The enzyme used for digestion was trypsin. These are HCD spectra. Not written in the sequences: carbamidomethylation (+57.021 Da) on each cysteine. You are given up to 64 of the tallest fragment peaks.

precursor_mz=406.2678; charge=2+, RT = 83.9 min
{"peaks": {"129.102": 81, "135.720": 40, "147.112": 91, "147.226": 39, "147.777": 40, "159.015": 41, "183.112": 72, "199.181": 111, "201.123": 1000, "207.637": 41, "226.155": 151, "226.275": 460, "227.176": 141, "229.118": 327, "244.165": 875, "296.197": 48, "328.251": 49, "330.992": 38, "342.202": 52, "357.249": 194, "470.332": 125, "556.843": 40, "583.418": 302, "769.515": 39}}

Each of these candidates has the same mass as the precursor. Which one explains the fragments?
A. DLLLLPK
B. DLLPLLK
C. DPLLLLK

The answer is A.

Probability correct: 99%
Fragment assignments: 201.123 -> a2+ | 244.165 -> y2+ | 229.118 -> b2+ | 583.418 -> y5+ | 357.249 -> y3+ | 226.155 -> y2-H2O+ | 227.176 -> internal LL | 470.332 -> y4+ | 199.181 -> internal LL-CO | 147.112 -> y1+ | 129.102 -> y1-H2O+ | 342.202 -> b3+